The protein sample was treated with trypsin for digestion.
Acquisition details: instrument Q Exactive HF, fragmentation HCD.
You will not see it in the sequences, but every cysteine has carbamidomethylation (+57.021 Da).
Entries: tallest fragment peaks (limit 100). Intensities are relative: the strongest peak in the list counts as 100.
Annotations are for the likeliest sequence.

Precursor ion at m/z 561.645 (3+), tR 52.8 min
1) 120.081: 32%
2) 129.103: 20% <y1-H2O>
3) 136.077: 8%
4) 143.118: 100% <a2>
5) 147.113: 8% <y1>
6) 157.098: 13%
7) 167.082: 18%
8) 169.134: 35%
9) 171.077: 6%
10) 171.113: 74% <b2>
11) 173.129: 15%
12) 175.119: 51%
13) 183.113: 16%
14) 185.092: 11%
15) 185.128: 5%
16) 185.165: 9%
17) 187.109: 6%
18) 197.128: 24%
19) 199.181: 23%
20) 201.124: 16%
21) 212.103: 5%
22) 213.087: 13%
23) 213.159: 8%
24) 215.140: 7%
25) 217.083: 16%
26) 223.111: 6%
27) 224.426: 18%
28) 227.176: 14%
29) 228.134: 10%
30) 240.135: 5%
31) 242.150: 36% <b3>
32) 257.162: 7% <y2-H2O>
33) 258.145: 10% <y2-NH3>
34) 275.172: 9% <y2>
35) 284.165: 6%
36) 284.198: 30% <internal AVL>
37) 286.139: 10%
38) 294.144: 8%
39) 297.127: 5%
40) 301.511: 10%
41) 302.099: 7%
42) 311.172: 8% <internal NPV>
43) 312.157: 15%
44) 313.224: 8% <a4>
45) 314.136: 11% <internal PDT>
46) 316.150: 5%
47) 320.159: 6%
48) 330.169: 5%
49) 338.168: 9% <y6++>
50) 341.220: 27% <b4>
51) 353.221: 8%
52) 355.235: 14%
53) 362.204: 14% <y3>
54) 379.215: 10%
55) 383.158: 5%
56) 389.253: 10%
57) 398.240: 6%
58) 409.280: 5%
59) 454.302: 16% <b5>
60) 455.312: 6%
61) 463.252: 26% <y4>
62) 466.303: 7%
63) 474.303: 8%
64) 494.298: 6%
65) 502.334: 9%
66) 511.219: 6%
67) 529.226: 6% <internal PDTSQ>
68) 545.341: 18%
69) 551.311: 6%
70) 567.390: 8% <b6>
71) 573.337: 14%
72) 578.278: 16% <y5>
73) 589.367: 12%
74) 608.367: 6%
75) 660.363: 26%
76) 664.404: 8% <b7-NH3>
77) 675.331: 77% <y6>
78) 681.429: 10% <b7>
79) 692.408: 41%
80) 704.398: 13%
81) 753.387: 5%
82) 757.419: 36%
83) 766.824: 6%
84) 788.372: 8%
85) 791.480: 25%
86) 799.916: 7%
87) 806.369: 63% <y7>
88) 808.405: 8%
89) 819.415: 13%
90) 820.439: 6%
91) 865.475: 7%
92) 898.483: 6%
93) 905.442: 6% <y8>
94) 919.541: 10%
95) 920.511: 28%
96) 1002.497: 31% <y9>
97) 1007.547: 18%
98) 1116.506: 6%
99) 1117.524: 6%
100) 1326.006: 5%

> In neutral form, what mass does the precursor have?
M = (m/z − 1.00728) × 3 = 1681.913 Da.

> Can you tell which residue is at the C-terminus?
Lysine, symbol K.

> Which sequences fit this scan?
AVAVLLNPVMPDTSQK
Match confidence: 0.99
Looks chimeric with: ISEVFASLVR, charge 2, m/z 560.82; its peaks: y1 175.119, b2 201.124, b3 330.169, y4 474.303, y5 545.341, y6 692.408, y7 791.480, y9 1007.547